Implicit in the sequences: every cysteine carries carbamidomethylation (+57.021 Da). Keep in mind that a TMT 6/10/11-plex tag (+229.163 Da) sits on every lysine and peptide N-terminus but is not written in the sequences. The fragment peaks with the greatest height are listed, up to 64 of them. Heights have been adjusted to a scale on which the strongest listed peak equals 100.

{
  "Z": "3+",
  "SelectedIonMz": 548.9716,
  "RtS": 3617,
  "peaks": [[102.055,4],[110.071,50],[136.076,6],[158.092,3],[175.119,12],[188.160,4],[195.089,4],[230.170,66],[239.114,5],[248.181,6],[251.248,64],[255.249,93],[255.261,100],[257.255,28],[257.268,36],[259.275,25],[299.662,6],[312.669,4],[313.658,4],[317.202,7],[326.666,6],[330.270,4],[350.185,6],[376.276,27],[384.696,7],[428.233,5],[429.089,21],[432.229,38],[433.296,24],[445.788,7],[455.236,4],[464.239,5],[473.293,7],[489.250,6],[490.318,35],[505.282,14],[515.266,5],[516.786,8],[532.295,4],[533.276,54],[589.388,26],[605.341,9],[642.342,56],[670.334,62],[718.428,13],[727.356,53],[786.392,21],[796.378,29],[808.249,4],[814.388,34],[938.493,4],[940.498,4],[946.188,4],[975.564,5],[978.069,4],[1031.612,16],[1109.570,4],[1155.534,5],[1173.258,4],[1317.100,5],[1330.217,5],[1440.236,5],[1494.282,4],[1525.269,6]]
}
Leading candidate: SDTHGSLEVNK (confidence 0.99)
Modifications: only the fixed ones
Elemental formula: C64[13C]8H119N17[15N]2O24
Calculated monoisotopic mass: 1643.8884 Da
Precursor mass error: +2.7 ppm
Matched intensity: 52%
Backbone bonds with an ion: 10 of 10
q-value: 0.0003
From protein: Probable imidazolonepropionase (A0A3Q2FY18)
Position in protein: 350-360
Assignments: immonium E 102.055, immonium H 110.071, tag ion 230.170, b1 317.202, b4-H2O 2+ 326.666, y1 376.276, b2 432.229, b7-H2O 2+ 455.236, b7 2+ 464.239, y2-NH3 473.293, y2 490.318, a3 505.282, b3-H2O 515.266, b3 533.276, y3 589.388, a4 642.342, b4 670.334, y4 718.428, b5 727.356, a6 786.392, b6-H2O 796.378, b6 814.388, y7 975.564

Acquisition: Sample source (organism): Cyprinodon variegatus. Sample details: run type: fraction series; material: liver; sex: male; TMT mix: 5 ethinyl estradiol 100 ng/L pools and 5 solvent control (DMSO) pools; time: 7 days exposure. Digestion of the proteins employed trypsin. Run on LTQ Orbitrap Elite.